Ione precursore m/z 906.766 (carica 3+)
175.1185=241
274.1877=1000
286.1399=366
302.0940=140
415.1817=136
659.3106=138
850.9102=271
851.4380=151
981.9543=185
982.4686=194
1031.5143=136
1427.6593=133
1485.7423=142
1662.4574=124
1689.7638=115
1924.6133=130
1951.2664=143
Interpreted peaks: 175.1185 is y1 +R | 274.1877 is y2 +V | 850.9102 is y16 2+ | 981.9543 is y18 2+ +FD | 286.1399 is b3 +LGD | 415.1817 is b4 +E | 1427.6593 is y13-H2O
Possible sequences: {"LGDELEVFDALAEGENVGERGEDVR": "90%"}
Modified residues: none
Chemical formula: C114H180N32O45
Theoretical neutral mass: 2717.2780 Da
Share of listed intensity explained: 62%
Cleavages seen: 6 of 24
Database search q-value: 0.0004
Order not fixed by the main ion series: L1-D3, L5-V7, F8-D9, A10-D23

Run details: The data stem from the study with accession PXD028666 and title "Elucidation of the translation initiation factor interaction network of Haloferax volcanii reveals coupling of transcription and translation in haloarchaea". Source organism: Haloferax volcanii. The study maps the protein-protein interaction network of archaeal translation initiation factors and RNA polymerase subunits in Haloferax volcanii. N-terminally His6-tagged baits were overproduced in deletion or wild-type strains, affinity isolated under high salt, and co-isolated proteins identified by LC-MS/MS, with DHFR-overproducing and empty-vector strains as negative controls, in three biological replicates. Experimental condition: material: cytoplasmic extract, nickel affinity eluate; extract: His6-tag co-affinity isolation, tryptic digest. Digested with trypsin. The spectra come from LTQ Orbitrap Velos, and fragmentation was by HCD.